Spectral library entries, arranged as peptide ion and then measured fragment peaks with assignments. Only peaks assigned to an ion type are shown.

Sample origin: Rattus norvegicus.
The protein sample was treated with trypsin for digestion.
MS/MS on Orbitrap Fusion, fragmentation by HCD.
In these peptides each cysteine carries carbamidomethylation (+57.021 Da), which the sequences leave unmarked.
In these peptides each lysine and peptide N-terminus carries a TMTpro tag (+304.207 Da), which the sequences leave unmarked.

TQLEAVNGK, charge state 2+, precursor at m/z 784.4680
	x 305.214 intensity 772 assignment intact tag
	x 378.267 intensity 157 assignment a1
	x 406.262 intensity 775 assignment b1
	x 451.320 intensity 623 assignment y1
	x 506.326 intensity 123 assignment a2
	x 508.341 intensity 625 assignment y2
	x 516.310 intensity 142 assignment b2-18
	x 534.321 intensity 722 assignment b2
	x 619.410 intensity 202 assignment a3
	x 622.384 intensity 945 assignment y3
	x 647.405 intensity 470 assignment b3
	x 721.453 intensity 337 assignment y4
	x 748.453 intensity 166 assignment a4
	x 775.956 intensity 232 assignment p-17(2+)
	x 776.448 intensity 999 assignment b4
	x 792.490 intensity 377 assignment y5
	x 847.485 intensity 976 assignment b5
	x 921.533 intensity 281 assignment y6
	x 946.554 intensity 564 assignment b6
	x 1034.617 intensity 173 assignment y7
	x 1060.596 intensity 303 assignment b7
P(correct): 99%

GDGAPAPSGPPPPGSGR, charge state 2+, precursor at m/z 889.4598
	x 175.119 intensity 642 assignment y1
	x 305.214 intensity 603 assignment intact tag
	x 362.235 intensity 388 assignment b1
	x 477.263 intensity 758 assignment b2
	x 534.285 intensity 904 assignment b3
	x 570.298 intensity 814 assignment y6
	x 577.326 intensity 697 assignment a4
	x 605.320 intensity 999 assignment b4
	x 773.412 intensity 842 assignment b6
	x 1005.509 intensity 687 assignment y11
	x 1014.512 intensity 402 assignment b9
	x 1173.598 intensity 577 assignment y13
	x 1301.655 intensity 406 assignment y15
P(correct): 99%

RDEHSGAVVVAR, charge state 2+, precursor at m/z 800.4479
	x 175.119 intensity 999 assignment y1
	x 246.156 intensity 126 assignment y2
	x 461.316 intensity 164 assignment b1
	x 529.271 intensity 305 assignment b7(2+)
	x 576.341 intensity 141 assignment b2
	x 578.805 intensity 410 assignment b8(2+)
	x 628.340 intensity 355 assignment b9(2+)
	x 677.873 intensity 161 assignment b10(2+)
	x 705.383 intensity 142 assignment b3
	x 895.510 intensity 144 assignment y9
	x 1139.578 intensity 140 assignment y11
P(correct): 99%

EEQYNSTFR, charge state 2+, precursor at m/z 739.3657
	x 120.081 intensity 308 assignment Imm-F
	x 136.076 intensity 347 assignment Imm-Y
	x 158.092 intensity 281 assignment y1-17
	x 175.119 intensity 999 assignment y1
	x 240.098 intensity 123 assignment EQ-18 internal
	x 258.108 intensity 193 assignment EQ internal
	x 305.161 intensity 357 assignment y2-17
	x 305.214 intensity 189 assignment intact tag
	x 322.187 intensity 255 assignment y2
	x 406.262 intensity 160 assignment a1
	x 423.235 intensity 188 assignment y3
	x 434.257 intensity 530 assignment b1
	x 510.267 intensity 264 assignment y4
	x 563.299 intensity 387 assignment b2
	x 607.283 intensity 225 assignment y5-17
	x 624.310 intensity 178 assignment y5
	x 691.358 intensity 663 assignment b3
	x 787.373 intensity 153 assignment y6
	x 854.422 intensity 288 assignment b4
	x 915.431 intensity 504 assignment y7
	x 968.464 intensity 193 assignment b5
	x 1044.474 intensity 443 assignment y8
P(correct): 99%

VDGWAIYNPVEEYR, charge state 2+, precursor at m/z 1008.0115
	x 136.076 intensity 276 assignment Imm-Y
	x 158.092 intensity 192 assignment y1-17
	x 175.119 intensity 709 assignment y1
	x 305.215 intensity 999 assignment intact tag
	x 338.182 intensity 668 assignment y2
	x 376.288 intensity 447 assignment a1
	x 404.283 intensity 779 assignment b1
	x 467.224 intensity 232 assignment y3
	x 519.310 intensity 564 assignment b2
	x 576.331 intensity 224 assignment b3
	x 734.417 intensity 217 assignment a4
	x 762.410 intensity 222 assignment b4
	x 792.389 intensity 395 assignment y6
	x 833.447 intensity 539 assignment b5
	x 906.433 intensity 221 assignment y7
	x 946.531 intensity 331 assignment b6
	x 1069.495 intensity 238 assignment y8
	x 1182.580 intensity 172 assignment y9
	x 1253.617 intensity 266 assignment y10
	x 1496.716 intensity 741 assignment y12
P(correct): 99%